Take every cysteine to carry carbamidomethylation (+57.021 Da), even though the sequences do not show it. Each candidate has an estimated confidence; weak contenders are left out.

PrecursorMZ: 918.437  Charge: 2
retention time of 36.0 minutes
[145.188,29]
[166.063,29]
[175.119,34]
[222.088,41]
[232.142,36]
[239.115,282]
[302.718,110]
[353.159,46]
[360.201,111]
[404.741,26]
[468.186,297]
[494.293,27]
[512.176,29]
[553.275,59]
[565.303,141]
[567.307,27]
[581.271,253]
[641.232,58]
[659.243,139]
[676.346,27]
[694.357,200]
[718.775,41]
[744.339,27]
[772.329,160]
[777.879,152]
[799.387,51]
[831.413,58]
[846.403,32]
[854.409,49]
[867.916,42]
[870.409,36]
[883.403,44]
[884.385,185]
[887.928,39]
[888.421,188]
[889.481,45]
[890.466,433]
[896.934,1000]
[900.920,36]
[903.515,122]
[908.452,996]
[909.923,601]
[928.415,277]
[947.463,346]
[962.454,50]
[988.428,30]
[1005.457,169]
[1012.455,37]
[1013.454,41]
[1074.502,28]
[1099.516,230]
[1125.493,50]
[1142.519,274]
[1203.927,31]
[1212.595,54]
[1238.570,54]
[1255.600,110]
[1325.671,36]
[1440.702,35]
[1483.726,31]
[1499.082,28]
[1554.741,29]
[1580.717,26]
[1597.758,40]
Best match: THNDIIHNEN[+0.9840]MRQGR
Confidence in the match: more likely than not
Also possible: THNDIIHNENMRQ[+0.9840]GR [less likely]; THNDIIHN[+0.9840]ENMRQGR [less likely]
Localization is not certain.
Measured neutral mass: 1834.859 Da
Annotation (top candidate):
| m/z | ion |
|---|---|
| 175.119 | y1 |
| 232.142 | y2 |
| 239.115 | b2 |
| 353.159 | b3 |
| 360.201 | y3 |
| 468.186 | b4 |
| 553.275 | a5 |
| 581.271 | b5 |
| 676.346 | b6-H2O |
| 694.357 | b6 |
| 799.387 | y13(2+) |
| 831.413 | b7 |
| 867.916 | y14(2+) |
| 909.923 | precursor-NH3(2+) |
| 988.428 | y8-NH3 |
| 1005.457 | y8 |
| 1074.502 | b9 |
| 1125.493 | y9-NH3 |
| 1142.519 | y9 |
| 1238.570 | y10-NH3 |
| 1255.600 | y10 |
| 1483.726 | y12 |
| 1597.758 | y13 |

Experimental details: The sample was obtained from Homo sapiens. Sample conditions: material: saliva; clinical group: healthy. Digestion of the proteins employed trypsin. MS/MS fragmentation: HCD.